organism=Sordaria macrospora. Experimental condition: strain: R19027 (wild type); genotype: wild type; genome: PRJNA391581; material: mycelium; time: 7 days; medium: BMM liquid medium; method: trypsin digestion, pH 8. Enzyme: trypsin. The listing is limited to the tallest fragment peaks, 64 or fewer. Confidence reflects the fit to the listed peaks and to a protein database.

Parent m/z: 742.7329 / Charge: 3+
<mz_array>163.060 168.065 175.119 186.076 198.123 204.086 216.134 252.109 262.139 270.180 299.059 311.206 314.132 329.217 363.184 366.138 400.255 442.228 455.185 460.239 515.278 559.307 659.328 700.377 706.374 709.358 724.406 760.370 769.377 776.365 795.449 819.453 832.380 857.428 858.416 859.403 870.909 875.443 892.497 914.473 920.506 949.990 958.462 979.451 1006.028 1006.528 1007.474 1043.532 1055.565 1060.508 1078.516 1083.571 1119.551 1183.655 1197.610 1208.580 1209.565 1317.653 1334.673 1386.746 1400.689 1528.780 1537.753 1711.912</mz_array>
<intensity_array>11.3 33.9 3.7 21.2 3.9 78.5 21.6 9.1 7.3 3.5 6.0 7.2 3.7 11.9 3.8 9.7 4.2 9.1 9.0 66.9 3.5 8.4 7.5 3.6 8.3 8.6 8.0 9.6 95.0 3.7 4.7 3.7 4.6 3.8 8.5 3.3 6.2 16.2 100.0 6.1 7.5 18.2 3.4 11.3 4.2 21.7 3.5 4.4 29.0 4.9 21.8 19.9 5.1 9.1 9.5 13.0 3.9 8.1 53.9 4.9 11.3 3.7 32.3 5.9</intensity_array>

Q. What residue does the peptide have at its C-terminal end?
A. Arginine, i.e. R.

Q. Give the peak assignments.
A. y1 (175.119), b2-H2O (198.123), b2 (216.134), b3-H2O (311.206), b3 (329.217), b4 (400.255), b5 (515.278), b12-NH3++ (659.328), y6 (724.406), y7 (795.449), y8 (892.497), y18++ (1006.028), b10 (1043.532), y9 (1055.565), y10 (1183.655), b12-NH3 (1317.653), b12 (1334.673), y15 (1711.912)

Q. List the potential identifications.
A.
* SKIADALESQKYPAGHEIIR 0.99

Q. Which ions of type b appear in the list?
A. b2, b3, b4, b5, b10 and b12.

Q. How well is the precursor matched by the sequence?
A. Compared with the calculated m/z (742.7341), the error amounts to -1.6 ppm.